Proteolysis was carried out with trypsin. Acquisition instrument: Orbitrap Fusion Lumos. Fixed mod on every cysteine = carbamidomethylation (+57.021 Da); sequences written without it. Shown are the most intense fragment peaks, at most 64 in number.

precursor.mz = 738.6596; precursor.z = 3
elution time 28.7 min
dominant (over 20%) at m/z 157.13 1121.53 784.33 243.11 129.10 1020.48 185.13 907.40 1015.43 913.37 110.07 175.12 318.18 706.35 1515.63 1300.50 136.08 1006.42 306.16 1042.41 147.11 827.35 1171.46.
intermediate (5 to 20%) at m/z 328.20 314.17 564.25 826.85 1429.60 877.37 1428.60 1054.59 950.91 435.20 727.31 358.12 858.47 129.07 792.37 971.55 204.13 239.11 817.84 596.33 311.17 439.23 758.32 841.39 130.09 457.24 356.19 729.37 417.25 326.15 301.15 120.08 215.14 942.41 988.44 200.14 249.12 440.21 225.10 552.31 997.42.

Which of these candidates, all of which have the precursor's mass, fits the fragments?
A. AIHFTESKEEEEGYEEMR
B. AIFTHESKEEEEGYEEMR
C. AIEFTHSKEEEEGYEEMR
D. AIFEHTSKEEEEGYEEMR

C

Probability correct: 99%
Peaks accounted for:
imm(H): 110.07
imm(F): 120.08
imm(Y): 136.08
a2: 157.13
y1: 175.12
b2: 185.13
internal-HS: 225.10
internal-TH: 239.11
internal-FT: 249.12
y2: 306.16
b3: 314.17
internal-THS: 326.15
y3: 435.20
y4: 564.25
y5: 727.31
y12 2+: 758.32
y6: 784.33
y13-H2O 2+: 817.84
y13 2+: 826.85
y13 2+ iso1: 827.35
y14 2+: 877.37
y7: 913.37
y15 2+: 950.91
y16-H2O 2+: 1006.42
y16 2+: 1015.43
y8: 1042.41
y9: 1171.46
y10: 1300.50
y11: 1428.60
y11 iso1: 1429.60
y12: 1515.63
Likely interfering peptide: GANLTIDNCTVNGK, 2+, precursor 738.86. Ions: b2 129.07, y1 147.11, y2 204.13, b3 243.11, y3 318.18, b4 356.19, y4 417.25, b5 457.24, y7 792.37, y8 907.40, y9 1020.48, y10 1121.53